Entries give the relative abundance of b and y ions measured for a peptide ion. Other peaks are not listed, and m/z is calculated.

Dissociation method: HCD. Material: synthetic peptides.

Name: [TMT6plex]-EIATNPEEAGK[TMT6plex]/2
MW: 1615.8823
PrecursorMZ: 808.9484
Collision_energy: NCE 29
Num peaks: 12
359.213 400 b1
433.297 200 y2
472.297 400 b2
504.334 400 y3
543.334 400 b3
644.382 200 b4
758.425 799 b5
859.472 999 y6
973.515 200 y7
1074.563 200 y8
1145.600 400 y9
1258.684 200 y10

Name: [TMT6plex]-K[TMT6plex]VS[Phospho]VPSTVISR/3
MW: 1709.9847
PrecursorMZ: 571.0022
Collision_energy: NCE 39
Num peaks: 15
175.119 729 y1
262.151 110 y2
294.218 450 b1^2
343.752 320 b2^2
375.235 130 y3
380.222 80 y7^2
474.303 90 y4
476.785 50 b4^2
575.351 160 y5
587.428 110 b1
619.352 40 b7^2
662.383 220 y6
686.497 40 b2
759.436 999 y7
858.504 150 y8

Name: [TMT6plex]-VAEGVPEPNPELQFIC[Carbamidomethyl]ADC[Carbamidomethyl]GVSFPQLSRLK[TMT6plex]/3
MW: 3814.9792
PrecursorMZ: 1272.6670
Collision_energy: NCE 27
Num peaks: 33
329.239 130 b1
376.276 100 y1
400.276 80 b2
489.360 30 y2
529.318 190 b3
535.848 180 y7^2
586.340 100 b4
609.382 60 y8^2
645.461 20 y3
652.898 110 y9^2
685.408 999 b5
730.943 40 y11^2
732.493 30 y4
810.958 529 y12^2
845.577 20 y5
868.472 50 y13^2
903.990 30 y14^2
911.504 270 b7
984.006 60 y15^2
1040.548 40 y16^2
1070.688 140 y7
1114.082 50 y17^2
1122.599 130 b9
1178.111 30 y18^2
1217.757 30 y8
1234.653 60 y19^2
1304.789 90 y9
1347.701 80 y21^2
1348.695 100 b11
1453.249 100 y23^2
1460.879 20 y11
1566.296 190 y25^2
1620.909 20 y12

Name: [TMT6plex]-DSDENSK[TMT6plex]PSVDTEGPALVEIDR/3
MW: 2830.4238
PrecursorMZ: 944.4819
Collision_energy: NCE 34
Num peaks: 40
175.119 649 y1
290.146 39 y2
345.197 221 b1
403.230 169 y3
432.229 52 b2
532.273 78 y4
547.256 376 b3
617.819 804 b7^2
631.341 65 y5
676.299 104 b4
709.862 169 b9^2
744.425 52 y6
759.396 156 b10^2
790.342 52 b5
816.909 999 b11^2
867.433 104 b12^2
877.374 78 b6
912.515 143 y8
931.955 298 b13^2
960.465 298 b14^2
969.536 363 y9
978.036 78 y16^2
1008.992 39 b15^2
1021.552 78 y17^2
1044.510 208 b16^2
1078.573 91 y18^2
1098.579 91 y10
1101.052 156 b17^2
1143.095 156 y19^2
1150.587 52 b18^2
1199.627 519 y11
1200.608 260 y20^2
1215.108 52 b19^2
1234.632 91 b7
1244.124 78 y21^2
1314.654 169 y12
1329.163 169 b21^2
1413.722 39 y13
1500.754 39 y14
1597.807 260 y15

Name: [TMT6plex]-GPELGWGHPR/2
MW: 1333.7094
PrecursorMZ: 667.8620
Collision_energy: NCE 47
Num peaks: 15
175.119 999 y1
272.172 619 y2
287.192 500 b1
384.244 70 b2
409.231 80 y3
466.252 80 y4
513.287 669 b3
626.371 290 b4
652.331 90 y5
683.393 460 b5
709.353 130 y6
822.437 160 y7
869.472 140 b6
926.493 210 b7
1048.532 40 y9